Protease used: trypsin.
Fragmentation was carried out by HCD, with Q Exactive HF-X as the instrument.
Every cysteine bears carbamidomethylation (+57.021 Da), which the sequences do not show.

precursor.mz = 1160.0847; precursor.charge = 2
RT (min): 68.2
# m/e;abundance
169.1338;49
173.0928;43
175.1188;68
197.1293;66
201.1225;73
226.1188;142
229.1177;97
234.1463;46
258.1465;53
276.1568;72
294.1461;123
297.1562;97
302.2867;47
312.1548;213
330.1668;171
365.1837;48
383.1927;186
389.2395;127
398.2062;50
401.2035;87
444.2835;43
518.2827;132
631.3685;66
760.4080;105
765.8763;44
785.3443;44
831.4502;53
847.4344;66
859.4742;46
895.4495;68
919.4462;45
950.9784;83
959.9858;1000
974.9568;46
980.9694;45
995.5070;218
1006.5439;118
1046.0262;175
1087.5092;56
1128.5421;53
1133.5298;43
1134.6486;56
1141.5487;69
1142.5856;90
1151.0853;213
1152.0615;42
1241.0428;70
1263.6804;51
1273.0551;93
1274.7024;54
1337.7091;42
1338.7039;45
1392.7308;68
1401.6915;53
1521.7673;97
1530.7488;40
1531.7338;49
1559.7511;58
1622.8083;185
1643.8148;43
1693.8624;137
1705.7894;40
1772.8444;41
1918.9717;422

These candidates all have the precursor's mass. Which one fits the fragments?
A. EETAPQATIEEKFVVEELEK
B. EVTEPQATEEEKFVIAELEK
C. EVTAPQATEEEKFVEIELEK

Pick C, EVTAPQATEEEKFVEIELEK. Match counts for b and y ions: 3 for A, 7 for B and 22 for C.

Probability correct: 99%
Peak identities:
173.0928,int TA
201.1225,a(2)
226.1188,int PQ
229.1177,b(2)
258.1465,y(2)-H2O
276.1568,y(2)
297.1562,int APQ
312.1548,b(3)-H2O
330.1668,b(3)
383.1927,b(4)-H2O
389.2395,y(3)
398.2062,int TAPQ
401.2035,b(4)
518.2827,y(4)
631.3685,y(5)
760.4080,y(6)
847.4344,y(14)^2+
859.4742,y(7)
950.9784,y(16)-H2O^2+
959.9858,y(16)^2+
995.5070,y(17)^2+
1006.5439,y(8)
1046.0262,y(18)^2+
1134.6486,y(9)
1151.0853,p-H2O^2+
1263.6804,y(10)
1392.7308,y(11)
1521.7673,y(12)
1559.7511,b(14)
1622.8083,y(13)
1693.8624,y(14)
1918.9717,y(16)